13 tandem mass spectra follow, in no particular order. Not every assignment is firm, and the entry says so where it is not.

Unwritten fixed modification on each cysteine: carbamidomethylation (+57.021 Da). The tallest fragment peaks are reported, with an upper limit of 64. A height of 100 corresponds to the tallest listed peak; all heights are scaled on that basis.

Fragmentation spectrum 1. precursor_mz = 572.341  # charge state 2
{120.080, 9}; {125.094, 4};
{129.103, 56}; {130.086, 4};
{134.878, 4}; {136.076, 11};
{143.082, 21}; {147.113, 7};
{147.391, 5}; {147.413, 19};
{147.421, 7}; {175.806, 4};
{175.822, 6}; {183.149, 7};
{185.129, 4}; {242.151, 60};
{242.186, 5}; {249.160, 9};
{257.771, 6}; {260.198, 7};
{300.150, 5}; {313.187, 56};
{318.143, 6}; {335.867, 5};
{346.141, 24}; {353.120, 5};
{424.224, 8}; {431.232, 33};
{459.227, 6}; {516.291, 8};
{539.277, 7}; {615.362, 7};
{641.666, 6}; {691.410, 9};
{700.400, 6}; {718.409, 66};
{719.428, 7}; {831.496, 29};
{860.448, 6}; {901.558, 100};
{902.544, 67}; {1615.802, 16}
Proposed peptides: none found

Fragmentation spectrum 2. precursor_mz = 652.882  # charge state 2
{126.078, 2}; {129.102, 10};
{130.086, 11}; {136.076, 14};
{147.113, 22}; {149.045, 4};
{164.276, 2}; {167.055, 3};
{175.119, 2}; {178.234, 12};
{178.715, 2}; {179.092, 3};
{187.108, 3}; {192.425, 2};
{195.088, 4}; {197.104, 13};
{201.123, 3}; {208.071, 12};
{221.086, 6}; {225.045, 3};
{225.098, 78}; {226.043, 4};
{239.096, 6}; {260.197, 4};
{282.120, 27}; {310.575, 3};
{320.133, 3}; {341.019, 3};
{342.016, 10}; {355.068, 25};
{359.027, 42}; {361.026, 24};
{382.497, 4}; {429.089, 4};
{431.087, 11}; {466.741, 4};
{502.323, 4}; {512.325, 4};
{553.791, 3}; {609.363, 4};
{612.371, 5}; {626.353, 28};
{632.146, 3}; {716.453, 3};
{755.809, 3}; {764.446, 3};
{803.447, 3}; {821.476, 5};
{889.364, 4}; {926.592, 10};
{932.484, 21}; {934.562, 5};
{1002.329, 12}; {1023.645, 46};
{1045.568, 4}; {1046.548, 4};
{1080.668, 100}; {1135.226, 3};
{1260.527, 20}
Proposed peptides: none found

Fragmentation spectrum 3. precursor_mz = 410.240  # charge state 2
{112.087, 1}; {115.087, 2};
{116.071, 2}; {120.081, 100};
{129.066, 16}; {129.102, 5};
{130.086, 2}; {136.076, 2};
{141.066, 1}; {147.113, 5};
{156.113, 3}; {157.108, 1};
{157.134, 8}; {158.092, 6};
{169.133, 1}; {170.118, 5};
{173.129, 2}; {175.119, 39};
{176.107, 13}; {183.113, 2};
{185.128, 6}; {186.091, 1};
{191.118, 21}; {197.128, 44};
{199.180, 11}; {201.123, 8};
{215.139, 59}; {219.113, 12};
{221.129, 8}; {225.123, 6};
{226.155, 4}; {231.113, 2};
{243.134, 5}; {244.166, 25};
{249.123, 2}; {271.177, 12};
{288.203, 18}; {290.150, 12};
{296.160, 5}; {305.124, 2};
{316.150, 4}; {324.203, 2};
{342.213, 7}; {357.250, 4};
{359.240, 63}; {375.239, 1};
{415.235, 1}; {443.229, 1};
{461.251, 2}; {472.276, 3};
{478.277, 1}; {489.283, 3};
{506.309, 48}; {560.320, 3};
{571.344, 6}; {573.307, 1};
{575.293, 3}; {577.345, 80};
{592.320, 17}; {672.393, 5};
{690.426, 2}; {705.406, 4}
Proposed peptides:
#1 EIAFAIR (confidence 0.95)
Modified residues: none
Explained intensity: 70%
Annotated peaks:
immonium R-NH3	112.09
immonium F	120.08
y(1)-H2O	157.11
internal-IA-CO	157.13
y(1)-NH3	158.09
y(1)	175.12
internal-IA	185.13
internal-AF-CO	191.12
a(2)	215.14
internal-AF	219.11
b(2)-H2O	225.12
b(2)	243.13
y(2)-NH3	271.18
y(2)	288.20
internal-AFA	290.15
b(3)-H2O	296.16
y(3)-NH3	342.21
y(3)	359.24
b(4)-H2O	443.23
y(4)-NH3	489.28
y(4)	506.31
y(5)-NH3	560.32
y(5)	577.35
y(6)	690.43

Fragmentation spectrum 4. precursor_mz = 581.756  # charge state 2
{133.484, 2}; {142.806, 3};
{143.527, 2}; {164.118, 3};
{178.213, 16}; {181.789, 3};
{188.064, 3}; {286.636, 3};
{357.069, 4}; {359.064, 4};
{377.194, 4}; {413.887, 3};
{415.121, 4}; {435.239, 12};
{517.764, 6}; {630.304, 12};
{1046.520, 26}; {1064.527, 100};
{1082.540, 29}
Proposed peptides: unassigned

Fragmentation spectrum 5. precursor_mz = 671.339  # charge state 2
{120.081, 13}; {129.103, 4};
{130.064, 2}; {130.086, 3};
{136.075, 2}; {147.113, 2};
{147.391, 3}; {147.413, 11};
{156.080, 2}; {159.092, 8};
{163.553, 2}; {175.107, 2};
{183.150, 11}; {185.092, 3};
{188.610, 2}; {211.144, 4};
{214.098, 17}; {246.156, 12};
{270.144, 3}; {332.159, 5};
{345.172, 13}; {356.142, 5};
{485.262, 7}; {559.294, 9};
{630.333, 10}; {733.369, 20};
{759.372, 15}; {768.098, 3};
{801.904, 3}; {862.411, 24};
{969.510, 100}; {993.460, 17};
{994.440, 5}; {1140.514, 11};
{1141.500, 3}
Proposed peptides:
#1 WWPLEAGGAAGAR (confidence 0.90)
Modified residues: none
Explained intensity: 53%
Protein match: protein-tyrosine-phosphatase (LOC113508568, A0A7E5X2Q1)
Position in protein: 762-774
Annotated peaks:
immonium W	159.09
internal-PL-CO	183.15
internal-PL	211.14
y(2)	246.16
a(2)	345.17
y(11)(2+)	485.26
y(7)	559.29
y(8)	630.33
y(9)	759.37
y(11)	969.51

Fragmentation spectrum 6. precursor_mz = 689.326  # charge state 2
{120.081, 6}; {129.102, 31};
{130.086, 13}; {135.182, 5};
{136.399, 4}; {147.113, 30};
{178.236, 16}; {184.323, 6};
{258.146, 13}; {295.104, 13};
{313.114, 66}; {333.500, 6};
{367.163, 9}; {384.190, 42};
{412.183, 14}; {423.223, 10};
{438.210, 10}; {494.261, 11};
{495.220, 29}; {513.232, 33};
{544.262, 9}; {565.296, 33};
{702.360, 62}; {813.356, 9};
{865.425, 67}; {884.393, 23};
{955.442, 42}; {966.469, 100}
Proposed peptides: no peptide assigned

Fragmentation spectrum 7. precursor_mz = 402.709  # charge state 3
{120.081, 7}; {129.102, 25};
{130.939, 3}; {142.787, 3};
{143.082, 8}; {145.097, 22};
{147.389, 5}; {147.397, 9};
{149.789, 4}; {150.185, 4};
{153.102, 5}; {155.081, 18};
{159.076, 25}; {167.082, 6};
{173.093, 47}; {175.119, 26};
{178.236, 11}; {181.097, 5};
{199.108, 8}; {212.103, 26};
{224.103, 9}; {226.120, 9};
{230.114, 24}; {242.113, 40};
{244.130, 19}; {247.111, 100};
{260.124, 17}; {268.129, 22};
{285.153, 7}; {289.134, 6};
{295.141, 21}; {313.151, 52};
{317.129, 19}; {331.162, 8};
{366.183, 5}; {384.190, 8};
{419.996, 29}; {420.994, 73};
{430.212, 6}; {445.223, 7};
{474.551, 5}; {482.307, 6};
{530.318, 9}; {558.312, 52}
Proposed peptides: unknown

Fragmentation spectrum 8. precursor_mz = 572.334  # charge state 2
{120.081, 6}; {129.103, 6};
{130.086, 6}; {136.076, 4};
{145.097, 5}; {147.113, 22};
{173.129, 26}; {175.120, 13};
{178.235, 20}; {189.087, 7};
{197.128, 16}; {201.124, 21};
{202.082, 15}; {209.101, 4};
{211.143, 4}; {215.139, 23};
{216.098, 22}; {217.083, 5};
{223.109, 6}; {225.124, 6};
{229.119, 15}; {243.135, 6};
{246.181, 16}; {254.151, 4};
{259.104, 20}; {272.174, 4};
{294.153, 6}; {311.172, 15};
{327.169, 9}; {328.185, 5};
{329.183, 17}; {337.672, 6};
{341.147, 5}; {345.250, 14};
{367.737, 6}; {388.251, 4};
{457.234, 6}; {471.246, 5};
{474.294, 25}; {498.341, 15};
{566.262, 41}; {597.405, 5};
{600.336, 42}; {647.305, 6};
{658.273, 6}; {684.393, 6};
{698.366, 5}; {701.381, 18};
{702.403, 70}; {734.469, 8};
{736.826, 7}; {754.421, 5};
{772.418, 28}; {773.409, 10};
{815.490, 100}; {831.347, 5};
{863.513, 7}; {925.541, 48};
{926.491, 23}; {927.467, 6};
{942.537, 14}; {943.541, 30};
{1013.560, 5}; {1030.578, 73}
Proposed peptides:
#1 LSQLEVEVVK (confidence 0.99)
Modified residues: none
Explained intensity: 58%
Protein match: non-specific serine/threonine protein kinase (LOC113498229, A0A7E5W023)
Position in protein: 1849-1858
Annotated peaks:
y(1)-H2O	129.10
y(1)-NH3	130.09
y(1)	147.11
a(2)	173.13
b(2)	201.12
internal-LE-CO	215.14
internal-SQ	216.10
internal-LE-H2O	225.12
internal-EV	229.12
internal-LE	243.14
y(2)	246.18
b(3)-H2O	311.17
internal-VEV	328.19
b(3)	329.18
y(3)	345.25
internal-LEVE	471.25
y(4)	474.29
y(6)-H2O	684.39
y(6)	702.40
y(7)	815.49
y(8)-H2O	925.54
y(8)	943.54
y(9)-NH3	1013.56
y(9)	1030.58

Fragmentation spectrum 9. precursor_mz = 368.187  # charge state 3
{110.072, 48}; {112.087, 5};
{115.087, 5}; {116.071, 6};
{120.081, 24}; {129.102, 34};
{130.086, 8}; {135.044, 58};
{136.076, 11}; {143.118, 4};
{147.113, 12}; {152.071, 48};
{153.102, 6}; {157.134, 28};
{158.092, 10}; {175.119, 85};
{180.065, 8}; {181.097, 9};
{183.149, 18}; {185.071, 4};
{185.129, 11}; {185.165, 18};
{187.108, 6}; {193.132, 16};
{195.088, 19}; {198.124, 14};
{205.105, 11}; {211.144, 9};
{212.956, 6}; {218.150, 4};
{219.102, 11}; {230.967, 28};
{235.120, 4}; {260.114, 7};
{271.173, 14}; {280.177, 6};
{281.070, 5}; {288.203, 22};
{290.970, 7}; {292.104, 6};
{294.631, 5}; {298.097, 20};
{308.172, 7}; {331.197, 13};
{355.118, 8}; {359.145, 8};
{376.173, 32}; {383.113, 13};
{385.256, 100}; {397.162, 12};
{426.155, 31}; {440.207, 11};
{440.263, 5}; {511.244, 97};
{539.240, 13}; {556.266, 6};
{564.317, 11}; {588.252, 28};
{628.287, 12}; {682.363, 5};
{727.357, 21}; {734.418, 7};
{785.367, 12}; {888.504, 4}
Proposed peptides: unassigned

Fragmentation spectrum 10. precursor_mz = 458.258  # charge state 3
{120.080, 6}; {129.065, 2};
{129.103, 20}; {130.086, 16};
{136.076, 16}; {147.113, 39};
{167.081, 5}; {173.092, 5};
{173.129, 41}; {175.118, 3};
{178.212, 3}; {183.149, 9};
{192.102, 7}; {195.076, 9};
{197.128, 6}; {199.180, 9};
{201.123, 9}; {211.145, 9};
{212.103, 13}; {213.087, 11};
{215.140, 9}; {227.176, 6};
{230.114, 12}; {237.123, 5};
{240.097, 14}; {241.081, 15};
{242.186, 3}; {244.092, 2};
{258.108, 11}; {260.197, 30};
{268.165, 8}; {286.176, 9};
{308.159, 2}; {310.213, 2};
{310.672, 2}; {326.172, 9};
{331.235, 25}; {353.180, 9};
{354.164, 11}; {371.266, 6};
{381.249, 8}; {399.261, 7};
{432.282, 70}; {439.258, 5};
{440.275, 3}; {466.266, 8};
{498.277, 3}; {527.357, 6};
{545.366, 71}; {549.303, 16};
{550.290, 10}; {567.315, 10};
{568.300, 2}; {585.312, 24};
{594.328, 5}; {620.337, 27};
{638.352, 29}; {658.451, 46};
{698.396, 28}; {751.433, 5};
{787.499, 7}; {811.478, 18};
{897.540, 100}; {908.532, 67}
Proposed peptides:
#1 GEYHGKGVLTAIK (confidence 0.90)
Modified residues: none
Explained intensity: 32%
Annotated peaks:
y(1)-H2O	129.10
y(1)-NH3	130.09
immonium Y	136.08
y(1)	147.11
y(2)-H2O	242.19
y(2)	260.20
internal-LTA-H2O	268.17
internal-LTA	286.18
y(3)	331.24
internal-LTAI	399.26
y(4)	432.28
y(5)-H2O	527.36
y(5)	545.37

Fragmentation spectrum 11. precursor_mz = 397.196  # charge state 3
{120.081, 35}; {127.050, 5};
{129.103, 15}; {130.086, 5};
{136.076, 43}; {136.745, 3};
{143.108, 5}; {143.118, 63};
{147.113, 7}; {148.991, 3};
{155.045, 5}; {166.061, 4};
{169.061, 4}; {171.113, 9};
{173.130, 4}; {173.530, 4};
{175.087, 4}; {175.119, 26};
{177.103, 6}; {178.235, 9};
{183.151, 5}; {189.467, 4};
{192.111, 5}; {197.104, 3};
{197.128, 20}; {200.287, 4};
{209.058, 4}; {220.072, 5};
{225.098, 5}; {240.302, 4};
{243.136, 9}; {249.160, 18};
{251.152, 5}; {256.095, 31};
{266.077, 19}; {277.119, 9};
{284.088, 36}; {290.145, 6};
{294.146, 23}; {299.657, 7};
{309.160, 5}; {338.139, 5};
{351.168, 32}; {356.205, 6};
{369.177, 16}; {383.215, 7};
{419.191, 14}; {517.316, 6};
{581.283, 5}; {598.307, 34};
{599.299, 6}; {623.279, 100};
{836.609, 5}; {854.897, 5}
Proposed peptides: no reliable match

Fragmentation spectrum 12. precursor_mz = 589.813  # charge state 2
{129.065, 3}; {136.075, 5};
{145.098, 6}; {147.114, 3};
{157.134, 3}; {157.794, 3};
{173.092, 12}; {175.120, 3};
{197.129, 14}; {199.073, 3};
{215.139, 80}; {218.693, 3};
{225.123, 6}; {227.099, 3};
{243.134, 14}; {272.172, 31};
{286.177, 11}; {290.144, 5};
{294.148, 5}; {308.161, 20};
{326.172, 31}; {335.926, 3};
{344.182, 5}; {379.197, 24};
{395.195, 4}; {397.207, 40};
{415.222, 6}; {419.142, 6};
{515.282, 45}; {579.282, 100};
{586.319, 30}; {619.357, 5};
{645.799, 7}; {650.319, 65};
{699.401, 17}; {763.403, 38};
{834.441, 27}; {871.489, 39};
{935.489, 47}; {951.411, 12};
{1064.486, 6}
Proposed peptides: not identified

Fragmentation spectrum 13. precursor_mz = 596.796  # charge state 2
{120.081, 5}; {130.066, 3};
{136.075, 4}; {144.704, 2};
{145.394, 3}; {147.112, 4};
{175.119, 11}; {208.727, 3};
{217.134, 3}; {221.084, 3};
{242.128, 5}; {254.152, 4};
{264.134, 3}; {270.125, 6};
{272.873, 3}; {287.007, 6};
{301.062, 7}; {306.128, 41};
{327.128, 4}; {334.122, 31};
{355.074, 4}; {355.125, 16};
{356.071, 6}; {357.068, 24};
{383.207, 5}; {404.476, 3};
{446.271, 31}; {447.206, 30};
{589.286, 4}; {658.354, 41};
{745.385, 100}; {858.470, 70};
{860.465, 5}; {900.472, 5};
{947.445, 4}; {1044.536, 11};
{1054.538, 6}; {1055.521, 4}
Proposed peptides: unidentified

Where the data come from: Species listed for the study: Spodoptera frugiperda and Trichoplusia ni. Protease for the digest: trypsin. Fragment m/z values are singly charged equivalents where a charge could be assigned, and as recorded otherwise.